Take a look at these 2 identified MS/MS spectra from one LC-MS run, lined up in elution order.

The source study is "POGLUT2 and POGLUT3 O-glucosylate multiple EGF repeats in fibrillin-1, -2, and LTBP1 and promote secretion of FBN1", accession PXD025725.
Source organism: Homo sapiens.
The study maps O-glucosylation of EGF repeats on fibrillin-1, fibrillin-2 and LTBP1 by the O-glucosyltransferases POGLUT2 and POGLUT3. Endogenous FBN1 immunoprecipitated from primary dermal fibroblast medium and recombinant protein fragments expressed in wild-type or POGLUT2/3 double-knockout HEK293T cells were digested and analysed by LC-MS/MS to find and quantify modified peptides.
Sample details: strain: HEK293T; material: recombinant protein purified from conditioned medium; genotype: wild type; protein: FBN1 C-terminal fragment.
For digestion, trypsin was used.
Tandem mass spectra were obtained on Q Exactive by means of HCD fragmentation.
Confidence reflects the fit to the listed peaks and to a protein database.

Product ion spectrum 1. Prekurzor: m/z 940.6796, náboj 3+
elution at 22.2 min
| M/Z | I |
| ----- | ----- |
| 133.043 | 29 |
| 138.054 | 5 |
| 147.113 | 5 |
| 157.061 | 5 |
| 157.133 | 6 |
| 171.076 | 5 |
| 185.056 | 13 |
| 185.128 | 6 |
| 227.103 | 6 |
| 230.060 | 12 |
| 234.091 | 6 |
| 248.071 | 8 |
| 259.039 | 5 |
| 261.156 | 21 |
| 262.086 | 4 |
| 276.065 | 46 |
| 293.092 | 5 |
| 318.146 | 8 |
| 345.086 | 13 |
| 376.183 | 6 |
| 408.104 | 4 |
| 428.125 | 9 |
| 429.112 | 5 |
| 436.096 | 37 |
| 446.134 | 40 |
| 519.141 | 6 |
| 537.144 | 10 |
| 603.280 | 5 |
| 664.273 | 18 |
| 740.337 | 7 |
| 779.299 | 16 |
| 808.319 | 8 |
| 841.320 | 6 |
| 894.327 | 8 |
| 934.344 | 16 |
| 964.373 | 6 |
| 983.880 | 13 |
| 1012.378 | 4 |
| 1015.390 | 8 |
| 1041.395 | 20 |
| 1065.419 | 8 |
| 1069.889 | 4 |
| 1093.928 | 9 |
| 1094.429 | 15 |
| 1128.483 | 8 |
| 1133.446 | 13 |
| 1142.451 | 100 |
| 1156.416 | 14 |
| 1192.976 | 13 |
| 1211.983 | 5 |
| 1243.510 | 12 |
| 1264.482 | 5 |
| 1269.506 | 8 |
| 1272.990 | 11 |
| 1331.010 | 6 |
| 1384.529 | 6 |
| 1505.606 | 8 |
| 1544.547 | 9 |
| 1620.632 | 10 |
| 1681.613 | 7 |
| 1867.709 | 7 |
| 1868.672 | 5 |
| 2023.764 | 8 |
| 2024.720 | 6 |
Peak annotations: 133.043 -> a1, 147.113 -> y1, 234.091 -> int(C[Carbamidomethyl]T-CO), 248.071 -> a2, 261.156 -> y2, 262.086 -> int(C[Carbamidomethyl]T), 276.065 -> b2, 318.146 -> int(PGY), 376.183 -> y3, 408.104 -> a3, 436.096 -> b3, 537.144 -> b4, 603.280 -> int(PGYVGE), 664.273 -> y5, 779.299 -> y6, 841.320 -> y13 2+, 894.327 -> y7, 934.344 -> y15 2+, 983.880 -> y16 2+, 1041.395 -> y8, 1065.419 -> y17 2+, 1069.889 -> b18-H2O 2+, 1093.928 -> y18 2+, 1094.429 -> y18 2+ iso1, 1133.446 -> y19-H2O 2+, 1142.451 -> y19 2+, 1156.416 -> y9, 1192.976 -> y20 2+, 1264.482 -> y21-NH3 2+, 1269.506 -> y10, 1272.990 -> y21 2+, 1384.529 -> y11, 1681.613 -> y13
Possible peptides:
- C[Carbamidomethyl]DC[Carbamidomethyl]TPGYVGEHC[Carbamidomethyl]DIDFDDC[Carbamidomethyl]QDNK - 99%

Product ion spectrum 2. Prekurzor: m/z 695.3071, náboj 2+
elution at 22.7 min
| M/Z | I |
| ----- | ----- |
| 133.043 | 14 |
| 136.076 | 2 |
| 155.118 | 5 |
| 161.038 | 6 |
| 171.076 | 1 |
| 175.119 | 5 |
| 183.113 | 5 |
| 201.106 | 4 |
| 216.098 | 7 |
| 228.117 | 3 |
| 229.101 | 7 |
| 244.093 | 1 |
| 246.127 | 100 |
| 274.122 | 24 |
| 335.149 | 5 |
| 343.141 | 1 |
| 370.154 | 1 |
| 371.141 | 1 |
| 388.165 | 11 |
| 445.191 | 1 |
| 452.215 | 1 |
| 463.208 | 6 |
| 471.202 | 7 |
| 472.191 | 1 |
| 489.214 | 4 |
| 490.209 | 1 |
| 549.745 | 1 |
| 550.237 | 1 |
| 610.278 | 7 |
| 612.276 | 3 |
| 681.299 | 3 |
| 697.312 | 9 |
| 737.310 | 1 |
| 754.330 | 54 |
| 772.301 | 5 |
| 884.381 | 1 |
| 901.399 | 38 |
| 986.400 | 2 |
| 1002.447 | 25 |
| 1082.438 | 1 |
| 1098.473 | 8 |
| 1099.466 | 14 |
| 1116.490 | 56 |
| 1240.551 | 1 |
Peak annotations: 133.043 -> a1, 175.119 -> y1, 216.098 -> int(NT), 246.127 -> a2, 274.122 -> b2, 335.149 -> y2, 370.154 -> b3-H2O, 371.141 -> b3-NH3, 388.165 -> b3, 463.208 -> y3, 471.202 -> b4-H2O, 472.191 -> b4-NH3, 489.214 -> b4, 549.745 -> y9-H2O 2+, 550.237 -> y9-NH3 2+, 610.278 -> y4, 697.312 -> y5, 737.310 -> y6-NH3, 754.330 -> y6, 884.381 -> y7-NH3, 901.399 -> y7, 1002.447 -> y8, 1098.473 -> y9-H2O, 1099.466 -> y9-NH3, 1116.490 -> y9
Possible peptides:
- C[Carbamidomethyl]INTFGSFQC[Carbamidomethyl]R - 99%